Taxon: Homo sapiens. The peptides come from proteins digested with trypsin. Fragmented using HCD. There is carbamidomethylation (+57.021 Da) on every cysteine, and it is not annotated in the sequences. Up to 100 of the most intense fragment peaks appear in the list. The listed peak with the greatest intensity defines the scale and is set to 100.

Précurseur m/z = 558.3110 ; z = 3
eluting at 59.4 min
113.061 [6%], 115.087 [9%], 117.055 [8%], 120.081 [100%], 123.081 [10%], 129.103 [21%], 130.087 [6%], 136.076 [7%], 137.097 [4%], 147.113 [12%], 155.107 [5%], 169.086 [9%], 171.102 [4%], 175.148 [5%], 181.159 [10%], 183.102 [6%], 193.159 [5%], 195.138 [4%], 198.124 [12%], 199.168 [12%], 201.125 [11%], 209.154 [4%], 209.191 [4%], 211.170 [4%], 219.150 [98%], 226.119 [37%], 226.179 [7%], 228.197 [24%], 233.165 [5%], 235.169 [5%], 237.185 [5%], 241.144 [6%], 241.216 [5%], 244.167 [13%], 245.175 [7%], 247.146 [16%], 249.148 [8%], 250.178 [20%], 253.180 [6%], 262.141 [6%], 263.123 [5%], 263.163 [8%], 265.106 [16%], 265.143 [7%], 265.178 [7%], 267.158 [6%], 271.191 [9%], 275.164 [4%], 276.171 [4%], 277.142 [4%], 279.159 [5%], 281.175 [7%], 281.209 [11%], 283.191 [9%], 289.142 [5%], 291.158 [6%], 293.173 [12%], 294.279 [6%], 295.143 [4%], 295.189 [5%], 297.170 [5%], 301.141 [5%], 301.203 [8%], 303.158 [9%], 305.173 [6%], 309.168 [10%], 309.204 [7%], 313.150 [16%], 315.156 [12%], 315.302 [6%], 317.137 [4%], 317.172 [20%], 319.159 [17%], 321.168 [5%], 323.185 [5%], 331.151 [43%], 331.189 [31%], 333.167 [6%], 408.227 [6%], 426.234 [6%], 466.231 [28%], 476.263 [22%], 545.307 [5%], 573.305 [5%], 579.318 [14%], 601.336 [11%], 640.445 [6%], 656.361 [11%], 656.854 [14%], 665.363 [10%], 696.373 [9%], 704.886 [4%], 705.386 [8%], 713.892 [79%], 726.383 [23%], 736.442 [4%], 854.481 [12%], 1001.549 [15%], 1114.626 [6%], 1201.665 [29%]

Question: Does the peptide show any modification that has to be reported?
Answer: Modifications to report: none.

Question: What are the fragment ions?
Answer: 120.081 F immonium; 219.150 a2; 713.892 y12++; 226.119 internal PQ; 1201.665 y10; 466.231 y4; 726.383 y6; 476.263 y12+++; 129.103 y1-H2O; 319.159 y3; 247.146 b2; 313.150 internal PQS; 1001.549 y8; 656.854 y11-NH3++; 579.318 y5; 854.481 y7; 147.113 y1; 198.124 internal PQ-CO; 201.125 internal SL; 656.361 y11-H2O++; 601.336 y10++; 665.363 y11++; 705.386 y12-NH3++; 130.087 y1-NH3; 426.234 internal PQSL; 262.141 y2; 408.227 internal FIF; 1114.626 y9; 573.305 internal PQSLF; 704.886 y12-H2O++; 295.143 internal PQS-H2O; 276.171 internal FK

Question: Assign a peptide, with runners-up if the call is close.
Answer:
1. FVPQSLFKFIFGDK (secure)